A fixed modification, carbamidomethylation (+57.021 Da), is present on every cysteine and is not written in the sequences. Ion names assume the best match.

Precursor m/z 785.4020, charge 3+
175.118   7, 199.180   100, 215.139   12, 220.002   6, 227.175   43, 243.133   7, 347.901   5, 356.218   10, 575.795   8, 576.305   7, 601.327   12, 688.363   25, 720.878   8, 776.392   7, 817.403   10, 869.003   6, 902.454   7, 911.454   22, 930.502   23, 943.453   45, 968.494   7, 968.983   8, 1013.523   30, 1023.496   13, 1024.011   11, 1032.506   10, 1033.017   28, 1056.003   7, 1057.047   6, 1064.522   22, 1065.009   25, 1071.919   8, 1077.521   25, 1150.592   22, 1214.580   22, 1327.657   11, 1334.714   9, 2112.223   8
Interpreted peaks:
- 175.12: y(1)+
- 601.33: y(5)+
- 688.36: y(6)+
- 817.40: y(7)+
- 930.50: y(8)+
- 1077.52: y(9)+
- 1214.58: y(10)+
- 1327.66: y(11)+
- 720.88: y(12)++
- 943.45: y(16)++
- 1064.52: y(18)++
- 227.18: b(2)+
- 356.22: b(3)+
- 1013.52: y(9)-CH4SO+
- 776.39: y(13)-H2O++
- 911.45: y(16)-CH4SO++
- 1056.00: y(18)-NH3++
- 199.18: a(2)+
- 215.14: int. LE-CO
- 243.13: int. LE
Putative peptide: LLEIDNSELLHM[Oxidation]LESPESLR (prob. 0.99)
Error: +0.3 ppm; Explained intensity: 70%; Cleavages seen: 12 of 19; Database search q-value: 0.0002; Peptide ends: one end was not made by the enzyme; Order not shown by the fragments: D5-E8, P16-L19

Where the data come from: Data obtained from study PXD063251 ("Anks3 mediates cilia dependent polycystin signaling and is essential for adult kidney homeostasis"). Sampled organism(s): Mus musculus. The sample: strain: Pkd1 flox/flox; Pax8rtTA; TetOCre; material: primary kidney cell culture; extract: anti-Anks3 immunoprecipitate, 75 kDa gel band. Proteins were cut into peptides with trypsin. For these measurements the instrument was Q Exactive Plus.